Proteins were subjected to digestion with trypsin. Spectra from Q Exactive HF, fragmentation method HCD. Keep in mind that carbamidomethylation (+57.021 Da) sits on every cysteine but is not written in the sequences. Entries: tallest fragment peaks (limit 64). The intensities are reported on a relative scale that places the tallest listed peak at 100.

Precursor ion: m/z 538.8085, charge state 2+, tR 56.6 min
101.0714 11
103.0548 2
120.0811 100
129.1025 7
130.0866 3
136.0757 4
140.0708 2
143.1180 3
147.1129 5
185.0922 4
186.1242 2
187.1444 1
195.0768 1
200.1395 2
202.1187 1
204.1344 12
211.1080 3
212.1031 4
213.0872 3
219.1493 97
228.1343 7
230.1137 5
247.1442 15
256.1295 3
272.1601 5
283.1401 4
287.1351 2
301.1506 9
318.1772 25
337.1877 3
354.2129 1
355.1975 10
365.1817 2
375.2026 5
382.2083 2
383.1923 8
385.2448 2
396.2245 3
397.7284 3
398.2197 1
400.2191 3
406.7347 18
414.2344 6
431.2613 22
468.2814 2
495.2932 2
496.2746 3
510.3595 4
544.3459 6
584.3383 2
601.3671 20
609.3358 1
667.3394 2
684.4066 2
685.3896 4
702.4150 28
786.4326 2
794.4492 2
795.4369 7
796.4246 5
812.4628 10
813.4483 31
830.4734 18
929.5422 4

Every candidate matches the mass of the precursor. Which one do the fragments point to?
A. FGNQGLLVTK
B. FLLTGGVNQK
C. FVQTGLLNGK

Answer: C
Per candidate, the matched b and y ions number 2 for A, 2 for B and 11 for C.

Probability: 99%
Peaks accounted for:
101.07 → Q immonium
120.08 → F immonium
129.10 → y1-H2O
130.09 → y1-NH3
147.11 → y1
186.12 → y2-H2O
200.14 → VQ-CO internal
202.12 → QT-CO internal
204.13 → y2
212.10 → QT-H2O internal
219.15 → a2
228.13 → VQ internal
230.11 → QT internal
247.14 → b2
272.16 → TGL internal
287.14 → QTG internal
301.15 → y3-NH3
318.18 → y3
375.20 → b3
385.24 → TGLL internal
400.22 → QTGL internal
406.73 → y8-H2O++
414.23 → y4-NH3
431.26 → y4
544.35 → y5
584.34 → y6-NH3
601.37 → y6
684.41 → y7-H2O
685.39 → y7-NH3
702.42 → y7
812.46 → y8-H2O
813.45 → y8-NH3
830.47 → y8
929.54 → y9